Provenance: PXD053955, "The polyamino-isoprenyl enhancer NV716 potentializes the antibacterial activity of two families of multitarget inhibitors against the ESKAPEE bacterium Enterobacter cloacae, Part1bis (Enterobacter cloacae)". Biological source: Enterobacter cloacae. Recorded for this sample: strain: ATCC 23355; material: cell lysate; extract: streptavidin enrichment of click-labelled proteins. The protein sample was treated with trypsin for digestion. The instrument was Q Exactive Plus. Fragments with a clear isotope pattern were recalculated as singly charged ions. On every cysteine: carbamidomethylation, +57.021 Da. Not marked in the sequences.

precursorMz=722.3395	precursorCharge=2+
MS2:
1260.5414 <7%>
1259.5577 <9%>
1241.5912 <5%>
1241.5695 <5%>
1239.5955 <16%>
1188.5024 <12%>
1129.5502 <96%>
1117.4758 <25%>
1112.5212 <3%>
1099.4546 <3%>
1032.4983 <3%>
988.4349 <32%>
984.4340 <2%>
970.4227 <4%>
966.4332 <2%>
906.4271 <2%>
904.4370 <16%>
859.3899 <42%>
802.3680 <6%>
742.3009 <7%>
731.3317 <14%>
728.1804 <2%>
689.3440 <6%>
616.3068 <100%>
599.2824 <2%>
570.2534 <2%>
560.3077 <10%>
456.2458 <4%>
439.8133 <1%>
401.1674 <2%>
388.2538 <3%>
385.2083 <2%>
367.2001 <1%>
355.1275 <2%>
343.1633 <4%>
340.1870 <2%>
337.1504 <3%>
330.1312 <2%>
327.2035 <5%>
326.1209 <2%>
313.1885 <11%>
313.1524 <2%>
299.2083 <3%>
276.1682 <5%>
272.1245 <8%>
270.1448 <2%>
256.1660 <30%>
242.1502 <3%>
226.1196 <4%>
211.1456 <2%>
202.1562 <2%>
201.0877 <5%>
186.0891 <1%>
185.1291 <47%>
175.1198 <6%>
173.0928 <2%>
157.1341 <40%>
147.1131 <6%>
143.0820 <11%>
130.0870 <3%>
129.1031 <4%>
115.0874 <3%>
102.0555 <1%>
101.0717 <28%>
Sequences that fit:
1. ALAAEEGADPNETR 99%
Molecular formula: C58H94N18O25
Explained intensity: 61%
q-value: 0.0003
Ion assignments:
175.1198  y1
276.1682  y2
616.3068  y5
731.3317  y6
802.3680  y7
859.3899  y8
988.4349  y9
1117.4758  y10
1188.5024  y11
1259.5577  y12
185.1291  b2
256.1660  b3
327.2035  b4
456.2458  b5
599.2824  y5-NH3
970.4227  y9-H2O
1099.4546  y10-H2O
157.1341  a2
299.2083  a4
115.0874  int(AA-CO)
143.0820  int(AA)
173.0928  int(AE-CO)
201.0877  int(AE)
272.1245  int(AAE)
330.1312  int(AEE)
385.2083  int(LAAE)
401.1674  int(AAEE)
102.0555  imm(E)